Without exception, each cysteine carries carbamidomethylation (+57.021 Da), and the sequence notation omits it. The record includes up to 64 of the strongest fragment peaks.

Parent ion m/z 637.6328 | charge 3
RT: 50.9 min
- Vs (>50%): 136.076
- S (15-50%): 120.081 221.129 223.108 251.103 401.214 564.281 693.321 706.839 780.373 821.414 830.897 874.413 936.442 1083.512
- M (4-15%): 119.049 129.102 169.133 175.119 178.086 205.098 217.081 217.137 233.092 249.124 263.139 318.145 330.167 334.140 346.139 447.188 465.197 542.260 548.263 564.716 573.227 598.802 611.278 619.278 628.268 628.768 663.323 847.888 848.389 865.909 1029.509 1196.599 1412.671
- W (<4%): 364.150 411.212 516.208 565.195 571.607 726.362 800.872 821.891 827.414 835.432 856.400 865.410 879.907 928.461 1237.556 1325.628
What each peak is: 175.119 -> y1, 401.214 -> y3, 564.281 -> y4, 693.321 -> y5, 821.414 -> y6, 411.212 -> y6^2, 936.442 -> y7, 1083.512 -> y8, 542.260 -> y8^2, 1196.599 -> y9, 598.802 -> y9^2, 1325.628 -> y10, 663.323 -> y10^2, 1412.671 -> y11, 706.839 -> y11^2, 780.373 -> y12^2, 830.897 -> y13^2, 874.413 -> y14^2, 251.103 -> b2, 821.891 -> y13-H2O^2, 865.410 -> y14-H2O^2, 233.092 -> b2-H2O, 334.140 -> b3-H2O, 223.108 -> a2, 217.081 -> internal-SE, 221.129 -> internal-TF-CO, 249.124 -> internal-TF, 330.167 -> internal-SEI, 346.139 -> internal-FSE-H2O, 364.150 -> internal-FSE, 465.197 -> internal-TFSE, 120.081 -> immonium F, 136.076 -> immonium Y, 865.909 -> y14-H2O^2+i
First choice: YSTFSEIFN(+0.98)KEYPER (99%)
PTMs: deamidation on N9
Molecular formula: C88H123N19O29
Matched intensity: 77%
Cleavages seen: 13 of 14
Organism: Homo sapiens

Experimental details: Material from Homo sapiens was analysed. The peptides come from proteins digested with trypsin. Precursor fragmentation: HCD.